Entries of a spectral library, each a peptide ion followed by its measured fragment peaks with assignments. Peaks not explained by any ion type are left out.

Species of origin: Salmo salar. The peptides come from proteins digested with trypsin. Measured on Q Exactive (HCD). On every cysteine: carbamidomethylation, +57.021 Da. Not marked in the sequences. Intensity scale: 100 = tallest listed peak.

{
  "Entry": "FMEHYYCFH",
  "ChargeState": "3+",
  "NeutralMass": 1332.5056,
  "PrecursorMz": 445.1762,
  "peaks": [[102.055, 1, "imm. E"], [104.053, 5, "imm. M"], [110.071, 44, "imm. H"], [120.081, 100, "imm. F"], [133.043, 3, "imm. C(cam)"], [136.076, 13, "imm. Y"], [138.066, 1, "y1-H2O"], [156.077, 41, "y1"], [239.113, 2, "internal EH-CO"], [249.098, 13, "internal EH-H2O"], [251.121, 6, "a2"], [267.109, 8, "internal EH"], [273.135, 3, "internal HY-CO"], [285.135, 2, "y2-H2O"], [299.139, 2, "internal YY-CO"], [301.129, 4, "internal HY"], [303.145, 9, "y2"], [324.101, 1, "internal YC"], [327.133, 2, "internal YY"], [380.141, 2, "internal MEH-H2O"], [398.149, 6, "internal MEH"], [412.164, 1, "internal EHY-H2O"], [430.173, 2, "internal EHY"], [463.174, 5, "y3"], [463.684, 11, "y6++"], [487.163, 3, "internal YYC"], [519.198, 2, "y7-H2O++"], [561.215, 1, "internal MEHY"], [593.725, 2, "y8++"], [626.238, 7, "y4"], [789.300, 7, "y5"]]
}
Probability: 99%

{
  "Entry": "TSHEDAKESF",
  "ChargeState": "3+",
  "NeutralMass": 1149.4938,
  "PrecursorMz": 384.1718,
  "peaks": [[102.055, 11, "imm. E"], [110.071, 66, "imm. H"], [120.081, 100, "imm. F"], [161.092, 7, "a2"], [166.086, 44, "y1"], [167.092, 7, "y1 isotope"], [171.076, 4, "b2-H2O"], [197.103, 7, "internal SH-CO"], [199.071, 6, "internal ES-H2O"], [200.139, 10, "internal AK"], [207.087, 5, "internal SH-H2O"], [217.083, 6, "internal ES"], [225.096, 44, "internal SH"], [253.118, 14, "y2"], [267.109, 5, "internal HE"], [308.137, 5, "b3-H2O"], [315.166, 5, "internal DAK"], [354.139, 4, "internal SHE"], [382.135, 5, "internal HED"], [469.165, 6, "internal SHED"], [481.711, 5, "y8++"], [516.225, 9, "y9-H2O++"], [525.228, 18, "y9++"], [552.203, 4, "b5-H2O"], [581.291, 5, "y5"], [641.252, 6, "b6"], [825.357, 5, "y7"]]
}
Probability: 99%